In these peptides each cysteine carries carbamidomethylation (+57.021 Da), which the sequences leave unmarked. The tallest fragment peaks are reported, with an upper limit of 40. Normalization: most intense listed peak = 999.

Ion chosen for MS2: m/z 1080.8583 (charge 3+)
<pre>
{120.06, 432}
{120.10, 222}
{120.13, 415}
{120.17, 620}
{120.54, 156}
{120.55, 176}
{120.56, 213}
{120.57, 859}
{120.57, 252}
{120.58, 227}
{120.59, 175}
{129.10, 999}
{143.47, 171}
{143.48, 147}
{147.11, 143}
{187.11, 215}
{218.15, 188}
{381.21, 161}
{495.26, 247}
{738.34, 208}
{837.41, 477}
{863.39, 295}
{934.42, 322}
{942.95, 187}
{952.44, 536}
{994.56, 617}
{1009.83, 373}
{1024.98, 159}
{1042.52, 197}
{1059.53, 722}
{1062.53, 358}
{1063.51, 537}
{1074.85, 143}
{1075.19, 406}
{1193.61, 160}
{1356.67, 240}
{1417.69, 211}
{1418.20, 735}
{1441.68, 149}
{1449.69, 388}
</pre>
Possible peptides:
1. DVKPM[+15.9949]SQQFRDFFIEYLKDVNENYAK (90%)
Modified residues: oxidation on M5; Error: -2.1 ppm; Explained intensity: 50%; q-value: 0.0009; Protein: Zinc finger protein sdc-3 (sdc-3, P34706); Observed mass: 3239.553 Da
Peak assignments: 129.10 [y1-H2O] | 147.11 [y1] | 187.11 [a2] | 218.15 [y2] | 381.21 [y3] | 495.26 [y4] | 738.34 [y6] | 837.41 [y7] | 934.42 [y8-H2O] | 942.95 [b15(2+)] | 952.44 [y8] | 1042.52 [y25(3+)] | 1059.53 [prec-CH4SO(3+)] | 1063.51 [y9-NH3] | 1074.85 [prec-H2O(3+)] | 1075.19 [prec-NH3(3+)] | 1193.61 [y10] | 1356.67 [y11] | 1417.69 [y23-CH4SO(2+)] | 1449.69 [y23(2+)]

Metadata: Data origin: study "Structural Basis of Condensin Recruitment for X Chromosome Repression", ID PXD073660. Derived from Caenorhabditis elegans. Experimental condition: treatment: BS3 cross-linking; dose: 0.5 mM BS3; extract: in-gel trypsin digest of cross-linked bands. Digestion of the proteins employed trypsin. Tandem mass spectra were obtained on Orbitrap Ascend.